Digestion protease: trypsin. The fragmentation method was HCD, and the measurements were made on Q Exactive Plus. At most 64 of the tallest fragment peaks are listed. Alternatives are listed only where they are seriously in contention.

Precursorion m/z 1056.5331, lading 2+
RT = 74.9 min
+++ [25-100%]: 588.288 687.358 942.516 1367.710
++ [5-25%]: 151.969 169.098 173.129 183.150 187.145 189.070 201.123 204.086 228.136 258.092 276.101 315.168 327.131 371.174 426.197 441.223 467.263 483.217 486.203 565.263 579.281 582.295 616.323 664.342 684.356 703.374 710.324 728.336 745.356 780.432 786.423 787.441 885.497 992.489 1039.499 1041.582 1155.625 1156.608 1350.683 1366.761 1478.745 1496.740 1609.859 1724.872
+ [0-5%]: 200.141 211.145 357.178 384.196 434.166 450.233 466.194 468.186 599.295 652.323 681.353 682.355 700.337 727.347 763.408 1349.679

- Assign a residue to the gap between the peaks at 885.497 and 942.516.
  The peaks are 57.019 apart, matching glycine (G) with residue mass 57.021.

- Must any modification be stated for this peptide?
  Yes, namely a heavy SILAC label on K20.

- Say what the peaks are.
  y3 (384.196) | y4 (441.223) | y5 (588.288) | y6 (687.358) | y7 (786.423) | y8 (885.497) | y9 (942.516) | y10 (1041.582) | y11 (1155.625) | y13 (1367.710) | y13^2+ (684.356) | y14 (1496.740) | b2 (189.070) | b3 (276.101) | b7 (745.356) | y13-H2O (1349.679) | y13-NH3 (1350.683) | y14-H2O (1478.745) | b3-H2O (258.092) | b4-H2O (371.174) | b5-NH3 (486.203) | b6-NH3 (599.295) | b7-H2O (727.347) | b7-NH3 (728.336) | int. SL-CO (173.129) | int. LN-CO (200.141) | int. SL (201.123) | int. LN (228.136) | int. SLN (315.168) | int. PDN (327.131) | int. NLE (357.178) | int. PDNV (426.197) | int. FGND (434.166) | int. PDNVG (483.217)

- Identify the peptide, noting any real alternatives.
  - GMSLNLEPDNVGVVVFGNDK[Label:13C(6)15N(2)] 99%

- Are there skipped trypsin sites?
  Missed cleavages: none.

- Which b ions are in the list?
  b2, b3 and b7.